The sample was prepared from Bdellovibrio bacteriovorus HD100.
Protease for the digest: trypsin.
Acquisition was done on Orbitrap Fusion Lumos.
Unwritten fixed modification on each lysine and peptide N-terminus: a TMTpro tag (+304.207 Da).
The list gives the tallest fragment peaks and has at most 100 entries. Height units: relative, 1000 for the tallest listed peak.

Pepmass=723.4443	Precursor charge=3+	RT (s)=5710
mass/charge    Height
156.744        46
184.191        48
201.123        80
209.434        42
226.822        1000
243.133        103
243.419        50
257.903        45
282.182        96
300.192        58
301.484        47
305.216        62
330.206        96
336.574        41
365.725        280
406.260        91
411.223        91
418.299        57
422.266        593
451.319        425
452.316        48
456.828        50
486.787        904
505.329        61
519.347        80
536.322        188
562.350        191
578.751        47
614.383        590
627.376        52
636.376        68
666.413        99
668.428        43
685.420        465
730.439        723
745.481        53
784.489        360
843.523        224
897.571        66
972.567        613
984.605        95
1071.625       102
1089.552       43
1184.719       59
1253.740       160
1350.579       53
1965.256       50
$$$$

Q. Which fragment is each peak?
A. int. LS = 201.123, int. LE = 243.133, int. PAL = 282.182, int. VLS = 300.192, tag ion = 305.216, int. PALE = 411.223, b1 = 418.299, y1 = 451.319, b2 = 505.329, b3 = 562.350, y2 = 614.383, y3 = 685.420, b5 = 730.439, y4 = 784.489, b6 = 843.523, y5 = 897.571, b7 = 972.567, y6 = 984.605, b9 = 1184.719, b10-H2O = 1253.740

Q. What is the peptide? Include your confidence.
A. LSGPALEVLSIVAYK
Certainty: 99%
Alternative assignments: none

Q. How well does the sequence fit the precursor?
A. m/z (calc) = 723.4444; error = -0.1 ppm.

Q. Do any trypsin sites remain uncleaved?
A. No site was missed.